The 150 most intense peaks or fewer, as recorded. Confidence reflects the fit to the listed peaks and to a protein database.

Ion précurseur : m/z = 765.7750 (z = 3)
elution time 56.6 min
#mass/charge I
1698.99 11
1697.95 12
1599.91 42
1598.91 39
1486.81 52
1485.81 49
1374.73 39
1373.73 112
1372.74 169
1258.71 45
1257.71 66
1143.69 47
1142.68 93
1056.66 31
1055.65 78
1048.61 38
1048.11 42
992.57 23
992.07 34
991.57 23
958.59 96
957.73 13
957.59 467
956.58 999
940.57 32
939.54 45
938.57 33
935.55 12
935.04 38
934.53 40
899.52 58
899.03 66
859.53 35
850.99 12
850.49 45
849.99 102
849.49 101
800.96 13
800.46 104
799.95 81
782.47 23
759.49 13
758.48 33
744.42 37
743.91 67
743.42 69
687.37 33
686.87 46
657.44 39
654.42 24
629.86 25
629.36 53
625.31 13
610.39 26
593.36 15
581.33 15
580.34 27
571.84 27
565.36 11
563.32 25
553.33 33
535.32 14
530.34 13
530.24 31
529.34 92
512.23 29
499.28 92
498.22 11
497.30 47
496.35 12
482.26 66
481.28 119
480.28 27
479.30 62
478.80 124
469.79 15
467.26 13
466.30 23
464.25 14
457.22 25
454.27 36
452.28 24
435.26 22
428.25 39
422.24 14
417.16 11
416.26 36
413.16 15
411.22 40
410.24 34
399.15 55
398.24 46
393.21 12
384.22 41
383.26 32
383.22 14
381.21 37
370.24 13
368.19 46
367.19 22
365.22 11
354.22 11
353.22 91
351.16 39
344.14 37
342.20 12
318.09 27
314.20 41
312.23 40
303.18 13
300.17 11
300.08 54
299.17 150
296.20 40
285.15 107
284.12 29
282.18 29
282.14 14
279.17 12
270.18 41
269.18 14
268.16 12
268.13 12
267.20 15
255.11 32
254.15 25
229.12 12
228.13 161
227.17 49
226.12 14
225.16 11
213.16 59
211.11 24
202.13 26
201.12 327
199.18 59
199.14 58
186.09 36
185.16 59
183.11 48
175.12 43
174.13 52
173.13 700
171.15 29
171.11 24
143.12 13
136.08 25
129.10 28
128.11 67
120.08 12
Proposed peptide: SILNAVVLIDDSVPTTKIQIR
Match confidence: 99%
Elemental formula: C102H179N27O32 | Matched intensity: 83% | Protein: UBX domain-containing protein 2B (UBXN2B, Q14CS0) | Position in protein: 242-262 | Taxon: Homo sapiens | Residues whose order the peaks leave open: S1-I2, Q19-I20
Annotated peaks:
ion	m/z
y1	175.12
y3	416.26
y4	529.34
y5	657.44
y6	758.48
y7	859.53
y8	956.58
y8 2+	478.80
y9	1055.65
y10	1142.68
y10 2+	571.84
y11	1257.71
y11 2+	629.36
y12	1372.74
y12 2+	686.87
y13	1485.81
y13 2+	743.42
y14	1598.91
y14 2+	799.95
y15	1697.95
y15 2+	849.49
y16 2+	899.03
y17 2+	934.53
y18 2+	991.57
y19 2+	1048.11
b2	201.12
b3	314.20
b4	428.25
b5	499.28
y8-H2O	938.57
y8-NH3	939.54
y8-H2O 2+	469.79
b2-H2O	183.11
b3-H2O	296.20
b4-H2O	410.24
b4-NH3	411.22
b5-H2O	481.28
b5-NH3	482.26
b6-H2O	580.34
b6-NH3	581.33
a2	173.13
int AV-CO	143.12
int AV	171.11
int VV-CO	171.15
int VL-CO	185.16
int NA	186.09
int VV	199.14
int IL-CO	199.18
int VL	213.16
int IL	227.17
int LN	228.13
int ID	229.12
int AVV	270.18
int NAV	285.15
int LNA	299.17
int DDS-H2O	300.08
int VVL	312.23
int DDS	318.09
int LID	342.20
int IDD	344.14
int KIQ	370.24
int AVVL	383.26
int NAVV	384.22
int LNAV	398.24
int DDSV	417.16
int LIDD	457.22
a2 13C	174.13
b2 13C	202.13
int LNA 13C	300.17
y8 2+ 13C	479.30
y11 2+ 13C	629.86
y12 2+ 13C	687.37
y6 13C	759.49
y14 2+ 13C	800.46
y14 2+ 13C2	800.96
y15 2+ 13C	849.99
y15 2+ 13C2	850.49
y15 2+ 13C3	850.99
y16 2+ 13C	899.52
y17 2+ 13C	935.04
y17 2+ 13C2	935.55
y8 13C	957.59
y8 13C2	958.59
y18 2+ 13C	992.07
y18 2+ 13C2	992.57
y19 2+ 13C	1048.61
y9 13C	1056.66
y11 13C	1258.71
y12 13C	1373.73
y12 13C2	1374.73
y13 13C	1486.81
y14 13C	1599.91

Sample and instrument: The sample was taken from Homo sapiens. Enzyme: trypsin. Ion dissociation was performed by HCD.